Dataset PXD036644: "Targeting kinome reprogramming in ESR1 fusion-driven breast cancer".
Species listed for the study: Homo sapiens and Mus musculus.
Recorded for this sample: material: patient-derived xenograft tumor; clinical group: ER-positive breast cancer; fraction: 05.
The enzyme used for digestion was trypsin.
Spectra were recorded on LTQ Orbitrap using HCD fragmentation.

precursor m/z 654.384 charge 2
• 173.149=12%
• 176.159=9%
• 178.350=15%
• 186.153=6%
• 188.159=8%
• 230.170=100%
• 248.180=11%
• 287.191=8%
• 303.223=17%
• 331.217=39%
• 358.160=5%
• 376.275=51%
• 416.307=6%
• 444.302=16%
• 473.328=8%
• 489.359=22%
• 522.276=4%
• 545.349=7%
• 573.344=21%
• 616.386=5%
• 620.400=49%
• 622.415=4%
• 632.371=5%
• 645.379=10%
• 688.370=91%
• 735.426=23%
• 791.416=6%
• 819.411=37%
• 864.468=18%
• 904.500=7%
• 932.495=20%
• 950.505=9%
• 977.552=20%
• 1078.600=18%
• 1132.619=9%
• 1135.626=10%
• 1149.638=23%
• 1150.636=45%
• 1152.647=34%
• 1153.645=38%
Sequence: [TMT6plex]-TLEDMLK[TMT6plex]
ID confidence: 99%
Modifications: a TMT 6/10/11-plex tag on the N-terminus and a TMT 6/10/11-plex tag on K7
Chemical formula: C52[13C]8H104N10[15N]2O17S
Calculated monoisotopic mass: 1306.7572 Da
Bonds covered: 6 of 6
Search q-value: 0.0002
Species: Homo sapiens
Precursor neutral mass: 1306.753 Da
Residues the ladder does not order: none
Ions assigned: tag ion = 230.17, a1 = 303.22, b1 = 331.22, internal LED = 358.16, y1 = 376.28, a2 = 416.31, b2 = 444.30, y2 = 489.36, a3 = 545.35, b3 = 573.34, y3 = 620.40, p-H2O^2+ = 645.38, b4 = 688.37, y4 = 735.43, a5 = 791.42, b5 = 819.41, y5 = 864.47, a6 = 904.50, b6 = 932.50, y6 = 977.55